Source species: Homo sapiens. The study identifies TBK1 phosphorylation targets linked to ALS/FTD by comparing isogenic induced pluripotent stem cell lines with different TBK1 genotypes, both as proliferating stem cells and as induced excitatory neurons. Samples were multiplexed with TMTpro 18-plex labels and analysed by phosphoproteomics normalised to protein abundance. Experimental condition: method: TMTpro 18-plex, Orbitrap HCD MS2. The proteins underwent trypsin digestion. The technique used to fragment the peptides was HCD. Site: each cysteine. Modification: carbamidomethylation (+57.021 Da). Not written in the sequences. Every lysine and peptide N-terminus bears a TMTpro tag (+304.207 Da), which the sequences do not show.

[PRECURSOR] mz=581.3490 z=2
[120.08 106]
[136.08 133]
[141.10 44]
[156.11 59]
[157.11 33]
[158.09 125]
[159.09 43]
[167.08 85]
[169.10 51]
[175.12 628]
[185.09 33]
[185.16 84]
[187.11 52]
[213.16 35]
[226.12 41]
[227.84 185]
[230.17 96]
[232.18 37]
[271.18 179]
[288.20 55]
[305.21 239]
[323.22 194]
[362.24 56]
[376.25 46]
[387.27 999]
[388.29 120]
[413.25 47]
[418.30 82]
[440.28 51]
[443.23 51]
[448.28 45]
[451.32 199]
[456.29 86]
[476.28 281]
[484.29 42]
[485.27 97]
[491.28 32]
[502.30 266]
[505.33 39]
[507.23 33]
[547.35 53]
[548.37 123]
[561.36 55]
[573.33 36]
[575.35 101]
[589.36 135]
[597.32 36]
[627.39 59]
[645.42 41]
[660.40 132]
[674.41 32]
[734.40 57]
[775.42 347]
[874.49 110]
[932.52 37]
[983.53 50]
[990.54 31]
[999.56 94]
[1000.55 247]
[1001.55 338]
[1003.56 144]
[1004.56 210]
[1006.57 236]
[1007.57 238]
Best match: GNLAN[+0.9840]VIR
Confidence: 99%
PTMs: deamidation on N5; Error: -0.3 ppm; Cleavages seen: 7 of 7; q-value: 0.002
Peak identities: 175.12: y1; 288.20: y2; 387.27: y3; 502.30: y4; 573.33: y5; 362.24: b1; 476.28: b2; 589.36: b3; 660.40: b4; 775.42: b5; 874.49: b6; 157.11: y1-H2O; 158.09: y1-NH3; 271.18: y2-NH3; 484.29: y4-H2O; 485.27: y4-NH3; 448.28: a2; 561.36: a3; 185.16: internal-VI-CO; 213.16: internal-VI; 305.21: intact tag